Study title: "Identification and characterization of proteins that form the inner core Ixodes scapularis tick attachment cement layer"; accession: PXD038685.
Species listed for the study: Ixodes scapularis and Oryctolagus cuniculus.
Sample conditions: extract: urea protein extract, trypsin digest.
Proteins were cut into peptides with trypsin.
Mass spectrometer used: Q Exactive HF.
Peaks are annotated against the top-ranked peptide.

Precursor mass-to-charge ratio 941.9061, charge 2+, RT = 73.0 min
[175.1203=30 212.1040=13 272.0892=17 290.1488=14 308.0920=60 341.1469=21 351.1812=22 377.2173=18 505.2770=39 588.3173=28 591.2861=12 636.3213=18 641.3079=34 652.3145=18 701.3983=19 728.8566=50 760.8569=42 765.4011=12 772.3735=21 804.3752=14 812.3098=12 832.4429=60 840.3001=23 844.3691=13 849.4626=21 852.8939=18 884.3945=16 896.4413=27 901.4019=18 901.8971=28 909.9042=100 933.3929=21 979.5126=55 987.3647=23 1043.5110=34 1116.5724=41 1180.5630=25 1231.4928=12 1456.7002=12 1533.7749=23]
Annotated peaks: 175.1203 y1 +R | 377.2173 y3 +TT | 505.2770 y5 +GA | 652.3145 y6 +M[Oxidation] | 765.4011 y7 +I | 896.4413 y8 +M | 1043.5110 y9 +F | 1180.5630 y10 +H | 760.8569 y13^2 +PNE | 804.3752 y14^2 +S | 884.3945 y15^2 +C[Carbamidomethyl] | 840.3001 b7 | 987.3647 b8 +F | 1231.4928 b10 +MI | 588.3173 y6-CH4SO | 701.3983 y7-CH4SO | 832.4429 y8-CH4SO | 979.5126 y9-CH4SO | 1116.5724 y10-CH4SO | 728.8566 y13-CH4SO^2 | 772.3735 y14-CH4SO^2 | 812.3098 a7 | 909.9042 precursor-CH4SO^2 | 933.3929 precursor-NH3^2 | 341.1469 PNE internal
Shortlist:
#1 DC[Carbamidomethyl]SPNEHFMIM[Oxidation]GATTR - 98%
Modified residues: carbamidomethylation on C2 and oxidation on M11 | Monoisotopic mass: 1881.7808 Da | Matched intensity: 70% | Backbone bonds with an ion: 11 of 15 | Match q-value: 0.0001 | Observed mass: 1881.798 Da | Residues the ladder does not order: P4-E6, G12-A13